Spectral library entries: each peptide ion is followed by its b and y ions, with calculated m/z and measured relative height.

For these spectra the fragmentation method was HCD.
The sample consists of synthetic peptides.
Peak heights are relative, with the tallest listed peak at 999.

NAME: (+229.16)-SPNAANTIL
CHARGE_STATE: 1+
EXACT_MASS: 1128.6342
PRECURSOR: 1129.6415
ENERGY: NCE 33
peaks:
245.186/20 y2
317.202/919 b1
414.255/40 b2
528.298/420 b3
599.335/869 b4
670.372/819 b5
784.415/899 b6
813.446/290 y8
885.463/999 b7
998.547/619 b8

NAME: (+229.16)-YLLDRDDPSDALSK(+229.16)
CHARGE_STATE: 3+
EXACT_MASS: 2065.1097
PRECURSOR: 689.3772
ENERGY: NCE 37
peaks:
376.276/70 y1
393.234/60 b1
445.768/30 b5^2+
463.308/150 y2
473.774/10 y7^2+
503.282/120 b6^2+
506.318/60 b2
560.795/999 b7^2+
576.392/60 y3
619.402/50 b3
647.429/200 y4
666.852/50 y10^2+
710.351/190 b10^2+
734.429/100 b4
745.870/30 b11^2+
762.456/30 y5
780.907/10 y12^2+
802.412/20 b12^2+
837.449/20 y13^2+
849.488/30 y6
946.541/390 y7
1061.568/20 y8
1120.584/40 b7
1419.695/10 b10

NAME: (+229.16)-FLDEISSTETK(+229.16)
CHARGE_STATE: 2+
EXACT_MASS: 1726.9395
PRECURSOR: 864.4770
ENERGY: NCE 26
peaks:
376.276/270 y1
377.239/380 b1
477.323/380 y2
490.323/280 b2
605.350/999 b3
606.366/380 y3
707.414/140 y4
734.392/420 b4
794.446/210 y5
847.476/400 b5
881.478/549 y6
934.508/150 b6
994.562/240 y7
1021.540/70 b7
1122.588/50 b8
1123.604/689 y8
1238.631/230 y9
1251.631/160 b9
1351.715/230 y10
1352.678/220 b10

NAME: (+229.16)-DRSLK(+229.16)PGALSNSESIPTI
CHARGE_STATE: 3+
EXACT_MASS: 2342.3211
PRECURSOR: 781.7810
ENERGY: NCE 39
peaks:
132.102/80 y1
233.150/859 y2
251.153/20 b2^2+
294.669/10 b3^2+
330.202/999 y3
345.197/130 b1
443.286/20 y4
501.298/60 b2
529.840/290 b5^2+
578.366/10 b6^2+
588.330/20 b3
606.877/80 b7^2+
642.395/200 b8^2+
698.937/150 b9^2+
701.414/50 b4
742.453/110 b10^2+
799.475/300 b11^2+
821.964/10 y14^2+
842.991/170 b12^2+
907.512/450 b13^2+
922.022/10 y16^2+
951.028/270 b14^2+
1007.570/20 b15^2+
1058.672/70 b5

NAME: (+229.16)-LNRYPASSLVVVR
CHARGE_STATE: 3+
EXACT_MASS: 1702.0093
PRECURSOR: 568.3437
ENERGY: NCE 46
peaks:
175.119/999 y1
274.187/120 y2
293.208/160 y5^2+
307.203/310 b3^2+
343.254/370 b1
373.256/140 y3
388.734/50 b4^2+
437.261/30 b5^2+
457.297/240 b2
472.324/150 y4
472.779/50 b6^2+
516.295/150 b7^2+
545.816/430 y10^2+
559.811/569 b8^2+
585.408/100 y5
613.398/40 b3
616.353/270 b9^2+
623.867/10 y11^2+
665.888/70 b10^2+
672.440/110 y6
680.888/20 y12^2+
715.422/20 b11^2+
764.956/10 b12^2+
776.462/10 b4
830.509/200 y8
927.562/460 y9
1031.583/20 b7
1090.625/170 y10
1118.616/100 b8
1231.700/60 b9
1246.727/20 y11
1330.768/10 b10

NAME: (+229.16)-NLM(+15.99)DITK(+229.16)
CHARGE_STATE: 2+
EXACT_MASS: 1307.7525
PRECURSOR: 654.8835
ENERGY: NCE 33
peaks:
344.213/769 b1
376.276/549 y1
457.297/509 b2
477.323/420 y2
590.407/999 y3
604.333/80 b3
705.434/260 y4
719.360/310 b4
832.444/60 b5
852.470/70 y5
933.491/30 b6
965.554/40 y6

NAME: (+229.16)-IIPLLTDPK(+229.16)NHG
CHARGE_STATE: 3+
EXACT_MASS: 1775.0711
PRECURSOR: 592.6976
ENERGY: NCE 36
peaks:
213.098/210 y2
327.141/70 y3
342.703/20 y4^2+
343.254/270 b1
391.230/999 y5^2+
448.743/60 y6^2+
456.338/769 b2
499.267/50 y7^2+
555.809/40 y8^2+
660.877/100 y10^2+
666.475/480 b4
684.399/50 y4
717.419/20 y11^2+
725.476/60 b9^2+
779.559/140 b5
781.452/250 y5
782.497/210 b10^2+
880.607/30 b6
896.479/40 y6
995.634/270 b7
997.526/40 y7
1110.610/20 y8

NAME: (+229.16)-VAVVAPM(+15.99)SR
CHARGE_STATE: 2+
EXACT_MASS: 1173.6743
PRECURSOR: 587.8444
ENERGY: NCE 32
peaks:
175.119/649 y1
262.151/120 y2
329.239/829 b1
400.276/549 b2
499.344/599 b3
506.239/70 y4
577.276/130 y5
598.413/569 b4
669.450/999 b5
676.345/200 y6
775.413/140 y7
846.450/450 y8
913.538/50 b7
1000.570/230 b8

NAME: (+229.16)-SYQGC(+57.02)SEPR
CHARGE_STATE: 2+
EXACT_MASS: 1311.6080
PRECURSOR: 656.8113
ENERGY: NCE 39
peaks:
175.119/220 y1
272.172/999 y2
317.202/140 b1
401.214/20 y3
480.266/90 b2
488.246/20 y4
608.324/130 b3
665.346/100 b4
705.298/80 y6
825.376/110 b5
833.357/40 y7
912.408/110 b6
996.420/90 y8
1041.451/280 b7

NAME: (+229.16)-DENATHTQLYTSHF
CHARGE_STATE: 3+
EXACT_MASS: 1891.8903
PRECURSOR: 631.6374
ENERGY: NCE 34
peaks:
166.086/80 y1
303.145/679 y2
345.197/170 b1
390.177/200 y3
449.217/370 b6^2+
474.240/140 b2
491.225/290 y4
499.741/519 b7^2+
563.770/999 b8^2+
567.272/130 y9^2+
588.283/360 b3
620.312/929 b9^2+
654.288/150 y5
659.320/460 b4
701.844/190 b10^2+
752.367/50 b11^2+
760.367/709 b5
767.372/100 y6
795.883/50 b12^2+
895.431/40 y7
897.426/100 b6
996.479/110 y8
998.474/50 b7
1133.537/30 y9

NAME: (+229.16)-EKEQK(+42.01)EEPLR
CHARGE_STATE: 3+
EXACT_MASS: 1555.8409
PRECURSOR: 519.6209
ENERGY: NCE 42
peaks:
175.119/799 y1
193.132/60 y3^2+
288.203/100 y2
359.213/170 b1
385.256/999 y3
487.308/529 b2
514.298/480 y4
616.350/240 b3
643.341/609 y5
744.409/350 b4
813.446/290 y6

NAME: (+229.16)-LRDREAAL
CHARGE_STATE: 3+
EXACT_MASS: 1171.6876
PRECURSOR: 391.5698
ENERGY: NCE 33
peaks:
132.102/999 y1
203.139/244 y2
250.181/178 b2^2+
307.695/400 b3^2+
343.254/67 b1
385.745/155 b4^2+
415.728/67 y7^2+
450.267/155 b5^2+
485.785/289 b6^2+
521.304/244 b7^2+
559.320/178 y5
614.382/44 b3
674.347/89 y6

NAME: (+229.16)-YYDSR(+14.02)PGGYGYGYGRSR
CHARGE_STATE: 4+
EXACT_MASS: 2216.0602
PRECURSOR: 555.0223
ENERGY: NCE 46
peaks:
175.119/460 y1
209.630/20 y3^2+
238.140/60 y4^2+
262.151/280 y2
319.672/60 y5^2+
348.183/150 y6^2+
393.234/619 b1
429.714/70 y7^2+
430.539/40 y12^3+
464.740/80 b5^2+
475.274/90 y4
516.255/310 y14^3+
539.757/60 y9^2+
541.777/30 b7^2+
556.297/380 b2
568.268/140 y10^2+
570.288/190 b8^2+
596.778/470 y11^2+
638.337/170 y5
645.305/559 y12^2+
651.819/50 b9^2+
671.324/999 b3
680.330/220 b10^2+
695.358/100 y6
730.363/40 y13^2+
758.356/120 b4
773.879/30 y14^2+
790.373/30 b12^2+
858.422/30 y7
900.415/30 b14^2+
915.443/30 y8
1135.528/30 y10